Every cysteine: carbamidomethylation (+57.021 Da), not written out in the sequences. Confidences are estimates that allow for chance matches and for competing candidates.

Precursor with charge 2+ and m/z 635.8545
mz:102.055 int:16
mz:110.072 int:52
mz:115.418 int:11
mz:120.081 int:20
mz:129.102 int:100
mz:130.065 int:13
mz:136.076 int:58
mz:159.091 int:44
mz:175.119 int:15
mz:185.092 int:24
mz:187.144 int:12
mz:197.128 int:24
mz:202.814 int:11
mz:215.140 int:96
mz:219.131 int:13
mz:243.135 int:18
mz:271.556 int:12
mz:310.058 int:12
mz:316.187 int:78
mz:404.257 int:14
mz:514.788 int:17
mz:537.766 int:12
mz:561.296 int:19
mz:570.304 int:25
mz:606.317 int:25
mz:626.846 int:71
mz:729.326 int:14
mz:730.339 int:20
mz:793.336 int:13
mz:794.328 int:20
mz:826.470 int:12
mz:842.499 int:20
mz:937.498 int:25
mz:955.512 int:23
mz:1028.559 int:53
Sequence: ELGELRKEPSL
Estimated confidence: 0.99
Elemental formula: C55H95N15O19
Share of listed intensity explained: 50%
Bond coverage: 6 of 10
Protein match: Tumor-associated calcium signal transducer 2 (TACSTD2, P09758)
Order taken from the database: E1-L2, G3-E4, L5-K7
Fragment ions:
mz,ion
102.055,a1
185.092,internal PS
215.140,a2
219.131,y2
243.135,b2
316.187,y3
514.788,y9^2
561.296,b10-18^2
570.304,b10^2
626.846,precursor-18^2
826.470,b7
842.499,y7
937.498,b8-18
955.512,b8
1028.559,y9

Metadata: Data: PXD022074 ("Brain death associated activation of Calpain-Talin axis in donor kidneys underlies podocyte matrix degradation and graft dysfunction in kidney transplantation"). In terms of species, the sample is from Homo sapiens. Sample details: run type: fraction series; material: kidney cortex biopsy, pooled; fraction: gel slice 14. Cleavage enzyme: trypsin. The measurements were made on Q Exactive HF.